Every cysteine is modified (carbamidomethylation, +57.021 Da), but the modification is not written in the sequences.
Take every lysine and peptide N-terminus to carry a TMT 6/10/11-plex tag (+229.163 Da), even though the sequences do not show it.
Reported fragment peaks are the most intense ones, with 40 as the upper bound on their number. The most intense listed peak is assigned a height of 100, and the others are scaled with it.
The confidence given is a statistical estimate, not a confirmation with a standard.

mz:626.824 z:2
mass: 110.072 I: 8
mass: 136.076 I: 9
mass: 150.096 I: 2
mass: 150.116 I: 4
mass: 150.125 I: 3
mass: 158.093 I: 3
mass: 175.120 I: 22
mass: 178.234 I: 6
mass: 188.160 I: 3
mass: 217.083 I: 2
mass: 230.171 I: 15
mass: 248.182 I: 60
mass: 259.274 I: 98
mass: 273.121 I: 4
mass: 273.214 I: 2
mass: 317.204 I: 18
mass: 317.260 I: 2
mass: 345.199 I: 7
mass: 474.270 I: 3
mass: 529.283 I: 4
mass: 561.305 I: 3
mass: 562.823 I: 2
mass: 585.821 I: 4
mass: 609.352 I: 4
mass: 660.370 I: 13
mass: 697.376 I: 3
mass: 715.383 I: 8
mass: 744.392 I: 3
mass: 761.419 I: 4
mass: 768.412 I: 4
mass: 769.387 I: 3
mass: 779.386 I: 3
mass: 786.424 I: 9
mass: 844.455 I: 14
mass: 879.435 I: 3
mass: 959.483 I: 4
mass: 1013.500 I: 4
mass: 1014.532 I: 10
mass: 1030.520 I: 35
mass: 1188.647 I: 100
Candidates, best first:
  DM(ox)TVSAIDR 0.99
Matched intensity: 28%
Marked peaks: [(158.09, "y1-NH3"), (175.12, "y1"), (230.17, "cleaved tag"), (273.12, "y2-NH3"), (317.20, "a1"), (345.20, "b1"), (474.27, "y4"), (529.28, "b3-CH4SO"), (561.31, "y5"), (660.37, "y6"), (715.38, "b5-CH4SO"), (744.39, "y7-NH3"), (761.42, "y7"), (779.39, "b5"), (786.42, "b6-CH4SO"), (844.46, "y8-CH4SO"), (1014.53, "b8-CH4SO")]

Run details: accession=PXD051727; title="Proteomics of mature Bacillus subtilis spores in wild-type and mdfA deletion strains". The sample material stems from Bacillus subtilis PY79. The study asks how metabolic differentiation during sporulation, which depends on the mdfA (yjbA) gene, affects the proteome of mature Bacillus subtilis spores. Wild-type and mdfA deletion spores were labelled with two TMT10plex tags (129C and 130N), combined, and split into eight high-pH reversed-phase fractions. The sample: strain: PY79; material: mature spores; extract: high pH reversed-phase peptide fraction; fraction: 8. The protein sample was treated with trypsin for digestion. Acquired on Orbitrap Fusion.